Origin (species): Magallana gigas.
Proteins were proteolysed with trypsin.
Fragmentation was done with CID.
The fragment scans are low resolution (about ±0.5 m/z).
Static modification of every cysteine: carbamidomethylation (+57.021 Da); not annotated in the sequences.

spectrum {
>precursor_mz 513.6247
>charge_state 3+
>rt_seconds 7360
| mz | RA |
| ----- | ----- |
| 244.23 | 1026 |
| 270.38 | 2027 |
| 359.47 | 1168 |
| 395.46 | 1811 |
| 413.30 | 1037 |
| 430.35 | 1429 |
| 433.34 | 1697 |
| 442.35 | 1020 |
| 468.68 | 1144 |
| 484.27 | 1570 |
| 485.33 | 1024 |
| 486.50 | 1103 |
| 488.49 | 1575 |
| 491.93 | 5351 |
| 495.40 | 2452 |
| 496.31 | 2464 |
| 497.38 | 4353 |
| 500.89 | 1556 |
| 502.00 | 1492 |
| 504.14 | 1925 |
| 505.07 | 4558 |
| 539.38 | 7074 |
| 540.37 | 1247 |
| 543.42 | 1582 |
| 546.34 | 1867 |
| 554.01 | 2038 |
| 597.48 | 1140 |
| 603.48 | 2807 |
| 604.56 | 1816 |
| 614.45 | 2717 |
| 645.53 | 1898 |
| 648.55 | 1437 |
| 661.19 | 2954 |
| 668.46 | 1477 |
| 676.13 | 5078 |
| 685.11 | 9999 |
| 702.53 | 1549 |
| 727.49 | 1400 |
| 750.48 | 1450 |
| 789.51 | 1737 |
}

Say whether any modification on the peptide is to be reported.
No.

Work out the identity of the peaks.
ion	m/z
y2 +PK	244.23
y4 +VV	442.35
y5 +P	539.38
y5²⁺	270.38
y6 +Y	702.53
y7 +S	789.51
y7²⁺	395.46
y9²⁺ +GF	497.38
y10²⁺ +I	554.01
y12²⁺ +YV	685.11
b4	433.34
b5 +I	546.34
b7 +GF	750.48
b9²⁺ +SY	500.89
b12²⁺ +PVV	648.55
y12-H2O²⁺	676.13
b9-H2O²⁺	491.93
b6 or y11²⁺	603.48
y5 iso1	540.37

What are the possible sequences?
1. GIYVIGFSYPVVPK, very high

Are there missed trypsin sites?
None present.

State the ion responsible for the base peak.
The signal at m/z 685.11 corresponds to y12²⁺, namely the last 12 residues (YVIGFSYPVVPK), charge 2+.